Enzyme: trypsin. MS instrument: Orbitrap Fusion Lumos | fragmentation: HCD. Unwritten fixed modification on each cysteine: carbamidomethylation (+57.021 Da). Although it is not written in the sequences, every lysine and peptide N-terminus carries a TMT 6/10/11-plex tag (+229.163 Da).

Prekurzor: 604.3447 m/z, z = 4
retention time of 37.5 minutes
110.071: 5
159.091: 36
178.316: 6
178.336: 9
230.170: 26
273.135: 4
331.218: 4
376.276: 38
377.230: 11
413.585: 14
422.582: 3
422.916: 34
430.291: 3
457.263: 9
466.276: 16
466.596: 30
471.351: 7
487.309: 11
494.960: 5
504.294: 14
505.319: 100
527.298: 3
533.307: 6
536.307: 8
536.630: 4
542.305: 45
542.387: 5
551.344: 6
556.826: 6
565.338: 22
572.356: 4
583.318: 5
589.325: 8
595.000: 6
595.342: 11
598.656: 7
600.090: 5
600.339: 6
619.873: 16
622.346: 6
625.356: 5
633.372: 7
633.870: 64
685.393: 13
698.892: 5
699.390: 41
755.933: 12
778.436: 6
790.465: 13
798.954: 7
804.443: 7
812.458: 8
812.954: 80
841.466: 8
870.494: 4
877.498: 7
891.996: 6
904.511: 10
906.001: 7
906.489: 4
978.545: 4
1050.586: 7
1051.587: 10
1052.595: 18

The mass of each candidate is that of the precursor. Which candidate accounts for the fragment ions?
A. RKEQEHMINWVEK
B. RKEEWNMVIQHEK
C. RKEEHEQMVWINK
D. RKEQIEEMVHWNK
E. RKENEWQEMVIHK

Choice A (RKEQEHMINWVEK). In terms of matched b and y ions, the counts are 15 for A, 2 for B, 2 for C, 1 for D and 1 for E.

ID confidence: very high, 99%
Peak labels: {"y2": 505.32, "b9++": 812.95, "b6++": 633.87, "b9+++": 542.31, "b7++": 699.39, "y1": 376.28, "W immonium": 159.09, "b6+++": 422.92, "b7+++": 466.60, "intact tag": 230.17, "b5++": 565.34, "b8+++": 504.29, "y4": 790.47, "b8++": 755.93, "y2-H2O": 487.31, "b5+++": 377.23, "y5": 904.51, "b9-NH3++": 804.44, "b10++": 906.00, "b5-NH3++": 556.83, "precursor-NH3++++ M+1": 600.34, "H immonium": 110.07, "b6-NH3++": 625.36, "precursor-NH3++++": 600.09}